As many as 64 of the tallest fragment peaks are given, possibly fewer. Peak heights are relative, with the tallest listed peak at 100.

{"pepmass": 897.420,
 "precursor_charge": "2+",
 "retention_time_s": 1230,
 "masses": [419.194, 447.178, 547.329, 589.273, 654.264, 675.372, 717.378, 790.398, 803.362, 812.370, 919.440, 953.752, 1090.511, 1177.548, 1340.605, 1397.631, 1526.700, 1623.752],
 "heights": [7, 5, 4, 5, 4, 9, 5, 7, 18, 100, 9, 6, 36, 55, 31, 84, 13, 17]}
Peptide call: GLPEGYSGNEDQTTGIR 0.99
Modifications: none | Elemental formula: C74H116N22O30 | Bond coverage: 10 of 16 | Precursor neutral mass: 1792.825 Da
Annotated peaks: y15^2 = 812.370, y13 = 1397.631, y11 = 1177.548, y10 = 1090.511, y12 = 1340.605, y15-18^2 = 803.362, y15 = 1623.752, y14 = 1526.700, y6 = 675.372, y8 = 919.440, y7 = 790.398, y11^2 = 589.273, y5 = 547.329

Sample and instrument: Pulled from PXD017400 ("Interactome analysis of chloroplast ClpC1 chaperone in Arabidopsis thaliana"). The sample under study is from Arabidopsis thaliana. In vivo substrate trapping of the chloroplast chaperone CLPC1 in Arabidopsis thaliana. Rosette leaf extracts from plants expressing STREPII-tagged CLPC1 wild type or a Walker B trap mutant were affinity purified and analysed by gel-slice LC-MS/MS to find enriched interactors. The sample: material: rosette leaf, StrepTactin affinity eluate. Proteins were cut into peptides with trypsin. The measurements were made on Q Exactive.